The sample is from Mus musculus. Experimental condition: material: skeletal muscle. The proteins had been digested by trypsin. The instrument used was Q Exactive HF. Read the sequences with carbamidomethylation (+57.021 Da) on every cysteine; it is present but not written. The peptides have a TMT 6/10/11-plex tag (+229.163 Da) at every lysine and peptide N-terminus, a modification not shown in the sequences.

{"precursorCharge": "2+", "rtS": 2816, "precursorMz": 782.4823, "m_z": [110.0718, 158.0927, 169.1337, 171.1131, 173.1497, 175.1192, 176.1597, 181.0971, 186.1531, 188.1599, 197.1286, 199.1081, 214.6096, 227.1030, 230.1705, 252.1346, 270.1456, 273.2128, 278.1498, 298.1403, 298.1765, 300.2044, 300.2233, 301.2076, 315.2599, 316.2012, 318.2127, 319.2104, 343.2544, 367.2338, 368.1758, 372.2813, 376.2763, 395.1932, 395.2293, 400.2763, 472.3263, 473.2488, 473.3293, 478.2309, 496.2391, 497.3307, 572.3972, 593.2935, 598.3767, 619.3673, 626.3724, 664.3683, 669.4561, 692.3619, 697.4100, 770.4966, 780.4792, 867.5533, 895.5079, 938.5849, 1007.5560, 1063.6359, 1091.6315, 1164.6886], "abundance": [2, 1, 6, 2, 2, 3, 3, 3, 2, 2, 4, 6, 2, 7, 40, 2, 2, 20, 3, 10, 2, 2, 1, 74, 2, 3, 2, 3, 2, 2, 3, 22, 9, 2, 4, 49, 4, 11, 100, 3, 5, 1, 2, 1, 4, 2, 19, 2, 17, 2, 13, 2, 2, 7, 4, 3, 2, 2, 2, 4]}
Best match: AVPEAPTPVPK - 99%
PTMs: only the fixed ones
Elemental formula: C67[13C]8H124N14[15N]2O19
Calculated mass: 1562.9438 Da
Matched intensity: 87%
Bonds covered: 10 of 10
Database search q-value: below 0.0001
From protein: Titin (Ttn, A2ASS6)
Organism: Mus musculus
Residues the ladder does not order: none
Ions assigned: y2 473.3293, b1 301.2076, b2 400.2763, whole tag 230.1705, a2 372.2813, a1 273.2128, b4 626.3724, y4 669.4561, b5 697.4100, internal PEA 298.1403, y1 376.2763, internal PE 227.1030, y6 867.5533, internal PT 199.1081, internal VP-CO 169.1337, internal PEAPT 496.2391, y9 1164.6886, b7 895.5079, a4 598.3767, internal VP 197.1286, internal PTPV 395.2293, internal PT-H2O 181.0971, y7 938.5849, internal APT 270.1456, y5 770.4966, internal PEAP 395.1932, internal PT-CO 171.1131, y3 572.3972, a9 1063.6359, b9 1091.6315, internal APT-H2O 252.1346, internal TPV 298.1765, internal PEAPTP 593.2935, b3 497.3307